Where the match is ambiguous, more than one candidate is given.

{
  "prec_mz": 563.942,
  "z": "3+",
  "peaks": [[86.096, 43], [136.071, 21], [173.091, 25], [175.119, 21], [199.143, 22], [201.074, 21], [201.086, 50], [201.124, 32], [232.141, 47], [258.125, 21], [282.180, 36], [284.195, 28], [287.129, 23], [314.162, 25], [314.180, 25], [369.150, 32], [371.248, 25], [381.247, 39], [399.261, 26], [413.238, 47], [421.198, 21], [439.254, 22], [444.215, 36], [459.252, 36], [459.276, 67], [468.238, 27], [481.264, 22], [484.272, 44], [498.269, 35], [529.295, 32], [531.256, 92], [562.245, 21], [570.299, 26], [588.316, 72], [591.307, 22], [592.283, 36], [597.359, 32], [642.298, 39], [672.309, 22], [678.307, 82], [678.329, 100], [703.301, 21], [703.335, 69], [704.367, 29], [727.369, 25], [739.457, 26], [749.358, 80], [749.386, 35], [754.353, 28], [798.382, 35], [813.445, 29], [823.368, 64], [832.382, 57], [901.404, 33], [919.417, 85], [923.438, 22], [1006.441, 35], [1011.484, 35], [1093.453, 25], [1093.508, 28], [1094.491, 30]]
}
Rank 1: AELVAISSSEDEGNLR
Certainty: almost certain, 99%
Calculated mass: 1688.8217 Da
Bonds covered: 10 of 15
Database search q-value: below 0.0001
Protein match: Microtubule-actin cross-linking factor 1, isoforms 1/2/3/4/5 (MACF1, Q9UPN3)
Residues: 572-587
Species: Homo sapiens
Observed mass: 1688.804 Da
Residues whose order the peaks leave open: A1-E2, L3-V4, E12-L15
Peak assignments: 175.119 y1+; 588.316 y5+; 703.335 y6+; 832.382 y7+; 919.417 y8+; 1006.441 y9+; 201.086 b2+; 413.238 b4+; 484.272 b5+; 597.359 b6+; 570.299 y5-H2O+; 901.404 y8-H2O+; 173.091 a2+; 284.195 int. LVA; 86.096 Imm-L/I

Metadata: Sample source (organism): Homo sapiens. Conditions of this sample: strain: 201B7 induced pluripotent stem cell line (passage 32); material: cell lysate tryptic digest. The peptides result from digestion with trypsin. Measurements were performed with TripleTOF 5600 as the instrument.